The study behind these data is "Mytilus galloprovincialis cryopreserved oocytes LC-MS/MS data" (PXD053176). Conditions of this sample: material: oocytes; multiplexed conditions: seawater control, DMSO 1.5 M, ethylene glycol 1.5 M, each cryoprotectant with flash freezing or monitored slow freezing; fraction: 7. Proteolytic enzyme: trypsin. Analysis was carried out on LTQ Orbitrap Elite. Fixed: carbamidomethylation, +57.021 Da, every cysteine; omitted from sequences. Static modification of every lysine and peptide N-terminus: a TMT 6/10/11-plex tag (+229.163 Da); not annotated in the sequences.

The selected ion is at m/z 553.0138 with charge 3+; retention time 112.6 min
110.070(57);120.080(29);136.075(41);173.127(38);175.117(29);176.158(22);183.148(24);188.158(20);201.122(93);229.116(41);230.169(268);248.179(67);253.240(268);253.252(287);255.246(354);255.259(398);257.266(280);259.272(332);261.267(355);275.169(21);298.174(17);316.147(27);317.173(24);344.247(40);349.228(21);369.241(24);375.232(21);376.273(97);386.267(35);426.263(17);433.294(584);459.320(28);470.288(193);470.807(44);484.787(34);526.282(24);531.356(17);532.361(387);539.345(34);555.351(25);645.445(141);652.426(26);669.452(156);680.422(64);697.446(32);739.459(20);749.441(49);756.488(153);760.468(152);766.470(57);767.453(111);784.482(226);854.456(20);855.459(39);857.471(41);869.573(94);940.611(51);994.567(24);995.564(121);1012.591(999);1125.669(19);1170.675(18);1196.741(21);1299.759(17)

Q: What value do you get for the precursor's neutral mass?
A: It is 1656.020 Da, since (m/z − 1.00728) × 3 gives that value.

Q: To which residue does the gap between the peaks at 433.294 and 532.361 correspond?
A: With a residue mass of 99.068, valine (V) matches the gap of 99.067.

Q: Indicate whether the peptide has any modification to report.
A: No modification to report.

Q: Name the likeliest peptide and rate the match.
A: RTPLSIDIVGK (confidence 0.99)

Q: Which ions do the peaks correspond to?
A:
internal LS-CO 173.127
internal LS 201.122
internal ID 229.116
cleaved tag 230.169
internal PLS 298.174
internal SID 316.147
b4++ 349.228
y1 376.273
b1 386.267
y2 433.294
a2 459.320
b2-NH3 470.288
internal PLSID 526.282
y3 532.361
y4 645.445
a4 669.452
b4-NH3 680.422
b4 697.446
a5 756.488
y5 760.468
b5-H2O 766.470
b5-NH3 767.453
b5 784.482
b7-NH3 995.564
b7 1012.591
b8 1125.669